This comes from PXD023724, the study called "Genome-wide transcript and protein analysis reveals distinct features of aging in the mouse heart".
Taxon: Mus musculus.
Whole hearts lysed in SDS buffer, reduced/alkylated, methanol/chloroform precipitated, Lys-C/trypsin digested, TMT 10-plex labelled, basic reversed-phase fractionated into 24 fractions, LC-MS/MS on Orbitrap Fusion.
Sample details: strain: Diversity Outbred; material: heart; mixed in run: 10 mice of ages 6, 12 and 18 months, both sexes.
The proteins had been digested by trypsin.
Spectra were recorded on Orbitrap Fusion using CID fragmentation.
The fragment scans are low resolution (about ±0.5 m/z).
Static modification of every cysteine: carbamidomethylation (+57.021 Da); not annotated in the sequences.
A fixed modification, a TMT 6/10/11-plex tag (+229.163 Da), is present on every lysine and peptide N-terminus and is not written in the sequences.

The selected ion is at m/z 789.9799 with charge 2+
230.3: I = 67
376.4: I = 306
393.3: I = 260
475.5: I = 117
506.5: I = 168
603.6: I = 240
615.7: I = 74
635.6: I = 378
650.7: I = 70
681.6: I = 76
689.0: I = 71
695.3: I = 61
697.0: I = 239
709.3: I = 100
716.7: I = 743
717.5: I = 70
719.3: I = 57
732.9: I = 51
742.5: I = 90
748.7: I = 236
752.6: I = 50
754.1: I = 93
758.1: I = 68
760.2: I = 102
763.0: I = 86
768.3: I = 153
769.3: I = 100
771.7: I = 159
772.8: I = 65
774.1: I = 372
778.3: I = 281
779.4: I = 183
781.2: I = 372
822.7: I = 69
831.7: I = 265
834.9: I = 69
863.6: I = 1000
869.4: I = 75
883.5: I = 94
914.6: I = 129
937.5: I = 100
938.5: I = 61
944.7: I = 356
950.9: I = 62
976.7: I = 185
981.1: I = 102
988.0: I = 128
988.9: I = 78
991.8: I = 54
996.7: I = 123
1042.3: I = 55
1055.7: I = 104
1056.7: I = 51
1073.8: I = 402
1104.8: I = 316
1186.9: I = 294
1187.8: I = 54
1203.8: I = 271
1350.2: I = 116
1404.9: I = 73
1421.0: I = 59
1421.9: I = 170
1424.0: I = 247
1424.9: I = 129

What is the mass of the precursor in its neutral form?
1577.945 Da, from (m/z − 1.00728) × 2.

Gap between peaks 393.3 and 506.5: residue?
The residue mass of leucine or isoleucine (L/I) is 113.1, which matches the gap of 113.2.

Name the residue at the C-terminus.
The residue is lysine (K).

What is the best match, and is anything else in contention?
YLELDIQVK
Confidence in the match: confident

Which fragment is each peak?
{"376.4": "y1", "393.3": "b1", "475.5": "y2", "506.5": "b2", "603.6": "y3", "635.6": "b3", "716.7": "y4", "717.5": "y4 13C", "748.7": "b4", "781.2": "precursor-H2O^2", "831.7": "y5", "863.6": "b5", "944.7": "y6", "976.7": "b6", "1055.7": "y7-H2O", "1073.8": "y7", "1104.8": "b7", "1186.9": "y8", "1187.8": "y8 13C", "1203.8": "b8"}

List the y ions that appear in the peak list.
y1, y2, y3, y4, y5, y6, y7 and y8.

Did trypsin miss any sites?
Missed sites: 0.

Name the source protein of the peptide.
Coiled-coil domain-containing protein 141 (Ccdc141, E9Q8Q6), residues 501 to 509.